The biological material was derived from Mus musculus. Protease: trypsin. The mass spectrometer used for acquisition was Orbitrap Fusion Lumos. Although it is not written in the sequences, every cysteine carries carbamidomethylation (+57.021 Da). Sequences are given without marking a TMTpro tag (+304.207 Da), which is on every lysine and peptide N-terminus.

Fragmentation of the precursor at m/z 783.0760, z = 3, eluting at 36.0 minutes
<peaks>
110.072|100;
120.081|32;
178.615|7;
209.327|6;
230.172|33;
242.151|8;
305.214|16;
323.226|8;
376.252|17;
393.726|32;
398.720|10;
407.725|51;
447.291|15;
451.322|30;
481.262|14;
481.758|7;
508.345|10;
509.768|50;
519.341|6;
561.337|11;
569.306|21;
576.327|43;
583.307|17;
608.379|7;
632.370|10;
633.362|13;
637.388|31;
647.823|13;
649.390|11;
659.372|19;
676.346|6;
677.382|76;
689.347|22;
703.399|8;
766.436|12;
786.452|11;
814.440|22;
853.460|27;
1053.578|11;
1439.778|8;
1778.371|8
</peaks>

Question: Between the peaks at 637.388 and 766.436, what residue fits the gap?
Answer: The gap amounts to 129.048; the matching residue is glutamate (E) at residue mass 129.043.

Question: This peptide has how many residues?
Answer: 16 amino acid residues.

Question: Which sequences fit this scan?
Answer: AAETHFGFETVSEGEK - 0.99

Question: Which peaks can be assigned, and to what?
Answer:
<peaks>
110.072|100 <imm H>;
120.081|32 <imm F>;
178.615|7 <?>;
209.327|6 <?>;
230.172|33 <?>;
242.151|8 <?>;
305.214|16 <whole tag>;
323.226|8 <?>;
376.252|17 <b1>;
393.726|32 <?>;
398.720|10 <b5-H2O 2+>;
407.725|51 <b5 2+>;
447.291|15 <b2>;
451.322|30 <y1>;
481.262|14 <b6 2+>;
481.758|7 <?>;
508.345|10 <?>;
509.768|50 <b7 2+>;
519.341|6 <?>;
561.337|11 <?>;
569.306|21 <?>;
576.327|43 <b3>;
583.307|17 <b8 2+>;
608.379|7 <?>;
632.370|10 <?>;
633.362|13 <?>;
637.388|31 <y3>;
647.823|13 <b9 2+>;
649.390|11 <a4>;
659.372|19 <b4-H2O>;
676.346|6 <?>;
677.382|76 <b4>;
689.347|22 <b10-H2O 2+>;
703.399|8 <?>;
766.436|12 <y4>;
786.452|11 <a5>;
814.440|22 <b5>;
853.460|27 <y5>;
1053.578|11 <y7>;
1439.778|8 <?>;
1778.371|8 <?>
</peaks>

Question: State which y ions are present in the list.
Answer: y1, y3, y4, y5 and y7.

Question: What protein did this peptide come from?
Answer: 2-methoxy-6-polyprenyl-1,4-benzoquinol methylase, mitochondrial (Coq5, Q9CXI0), residues 49 to 64 (other genes whose proteins hold it: 1).